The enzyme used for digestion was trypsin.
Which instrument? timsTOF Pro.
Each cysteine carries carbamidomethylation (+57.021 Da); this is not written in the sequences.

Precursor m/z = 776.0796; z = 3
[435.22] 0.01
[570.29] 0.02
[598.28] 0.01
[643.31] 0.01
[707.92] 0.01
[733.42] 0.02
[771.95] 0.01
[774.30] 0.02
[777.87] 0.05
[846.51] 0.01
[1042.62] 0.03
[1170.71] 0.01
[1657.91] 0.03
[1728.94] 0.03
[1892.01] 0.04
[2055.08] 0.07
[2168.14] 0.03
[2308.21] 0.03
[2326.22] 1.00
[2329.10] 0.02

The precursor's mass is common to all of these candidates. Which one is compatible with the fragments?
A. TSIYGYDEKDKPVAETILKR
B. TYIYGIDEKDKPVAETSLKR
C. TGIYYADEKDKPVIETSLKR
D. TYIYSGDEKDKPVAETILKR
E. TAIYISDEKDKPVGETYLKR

C: TGIYYADEKDKPVIETSLKR.

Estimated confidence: very high, 99%
Peak assignments: b4 = 435.22 | a5 = 570.29 | b5 = 598.28 | y6 = 733.42 | y13^2 = 771.95 | y7 = 846.51 | y9 = 1042.62 | y10 = 1170.71 | y14 = 1657.91 | y15 = 1728.94 | y16 = 1892.01 | y17 = 2055.08 | y18 = 2168.14 | precursor = 2326.22